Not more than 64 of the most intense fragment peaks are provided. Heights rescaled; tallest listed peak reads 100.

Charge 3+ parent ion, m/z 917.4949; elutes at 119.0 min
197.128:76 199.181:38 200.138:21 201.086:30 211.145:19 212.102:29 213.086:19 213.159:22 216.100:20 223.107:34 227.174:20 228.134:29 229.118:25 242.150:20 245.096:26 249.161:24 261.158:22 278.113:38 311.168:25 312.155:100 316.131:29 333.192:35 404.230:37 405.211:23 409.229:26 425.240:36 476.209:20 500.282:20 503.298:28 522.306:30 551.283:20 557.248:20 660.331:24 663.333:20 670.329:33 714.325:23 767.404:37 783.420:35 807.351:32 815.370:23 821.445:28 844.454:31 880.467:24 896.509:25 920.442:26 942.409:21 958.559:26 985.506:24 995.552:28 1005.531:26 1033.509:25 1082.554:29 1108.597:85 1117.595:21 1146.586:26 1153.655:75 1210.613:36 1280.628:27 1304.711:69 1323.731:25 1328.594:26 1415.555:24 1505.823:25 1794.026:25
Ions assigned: [(312.16, "int. PVD"), (333.19, "y2"), (404.23, "y3"), (425.24, "int. PVDI"), (503.30, "y4"), (767.40, "y6"), (807.35, "b6"), (920.44, "b7"), (1033.51, "b8"), (1108.60, "y9"), (1146.59, "b9"), (1304.71, "y11"), (1505.82, "y13")]
Interpretation: (+57.02)-YSPNC(+57.02)KLLIVSNPVDILTYVAWK
Confidence: possible, 60%
Lower-ranked matches: YSPNC(+57.02)K(+57.02)LLIVSNPVDILTYVAWK (unlikely, 5%)
Localization is not certain.
Precursor neutral mass: 2749.463 Da

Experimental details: The sample is from Homo sapiens. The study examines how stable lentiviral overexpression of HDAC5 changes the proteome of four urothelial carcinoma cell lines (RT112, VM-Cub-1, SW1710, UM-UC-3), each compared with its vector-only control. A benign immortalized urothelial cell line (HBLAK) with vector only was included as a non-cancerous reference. Experimental condition: strain: SW1710; material: cultured cells; genotype: empty vector control; health: urothelial carcinoma; medium: DMEM GlutaMAX with 10% fetal calf serum. Digestion was done with trypsin. Setup: Q Exactive, HCD.